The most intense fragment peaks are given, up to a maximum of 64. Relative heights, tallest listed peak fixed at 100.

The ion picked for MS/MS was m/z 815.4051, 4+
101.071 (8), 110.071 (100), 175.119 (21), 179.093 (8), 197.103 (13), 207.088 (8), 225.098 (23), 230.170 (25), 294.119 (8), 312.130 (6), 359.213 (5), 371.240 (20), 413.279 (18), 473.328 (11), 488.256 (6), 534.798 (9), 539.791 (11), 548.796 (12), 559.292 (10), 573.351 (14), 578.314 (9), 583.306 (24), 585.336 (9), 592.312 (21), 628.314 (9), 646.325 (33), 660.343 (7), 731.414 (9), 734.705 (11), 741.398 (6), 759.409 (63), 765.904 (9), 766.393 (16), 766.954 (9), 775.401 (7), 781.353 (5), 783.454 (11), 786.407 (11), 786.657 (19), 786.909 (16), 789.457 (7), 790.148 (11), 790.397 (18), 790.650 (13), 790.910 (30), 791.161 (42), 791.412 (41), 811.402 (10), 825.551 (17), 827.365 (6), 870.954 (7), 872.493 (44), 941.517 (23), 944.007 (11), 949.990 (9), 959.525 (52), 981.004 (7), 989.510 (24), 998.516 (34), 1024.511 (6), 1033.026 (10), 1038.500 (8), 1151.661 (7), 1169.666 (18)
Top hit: (tmt)-EEASLLSHS(ph)PGTSNQNQPC(cam)SPK(tmt)PVR (95%)
Modified residues: a TMT 6/10/11-plex tag on the N-terminus, phosphorylation on S9, carbamidomethylation on C19 and a TMT 6/10/11-plex tag on K22 | Chemical formula: C128[13C]8H223N38[15N]2O48PS | Calculated monoisotopic mass: 3257.5906 Da | Matched intensity: 74% | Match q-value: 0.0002 | Source protein: mRNA (2'-O-methyladenosine-N(6)-)-methyltransferase (Pcif1, A6JXC6) | Residues: 11-35 | Species: Rattus norvegicus | Neutral mass: 3257.591 Da | Order not shown by the fragments: G11-T12, S13-Q17, P18-S20, P21-K22, P23-V24
Identified fragments:
110.071  H immonium
759.409  b5
959.525  b7
872.493  b6
791.161  parent-98^4+i
791.412  parent-98^4+2i
998.516  y16^2
646.325  b4
790.910  parent-98^4
230.170  intact tag
989.510  y16-18^2
583.306  b9-98^2
225.098  int. SH
941.517  b7-18
175.119  y1
371.240  y3
1169.666  y8
413.279  y5^2
825.551  y5
197.103  int. SH-28
548.796  b8^2
539.791  b8-18^2
559.292  b3
1033.026  y17-98^2
811.402  b14-98^2
731.414  a5
585.336  y8^2
628.314  b4-18
949.990  y15^2
207.088  int. SH-18
101.071  Q immonium
1151.661  y8-18
870.954  y13^2
660.343  b11-98^2
741.398  b5-18
488.256  b2
359.213  b1

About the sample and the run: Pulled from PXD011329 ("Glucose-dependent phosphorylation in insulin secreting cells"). Taxon: Rattus norvegicus. Recorded for this sample: strain: INS-1E; material: cell lysate; medium: Krebs-Ringer bicarbonate HEPES buffer; extract: TiO2 phosphopeptide-enriched; multiplexed conditions: high glucose 16.7 mM and low glucose 2.5 mM at 5, 30 and 60 min. Protein digestion was performed with trypsin. These spectra were measured on LTQ Orbitrap Elite.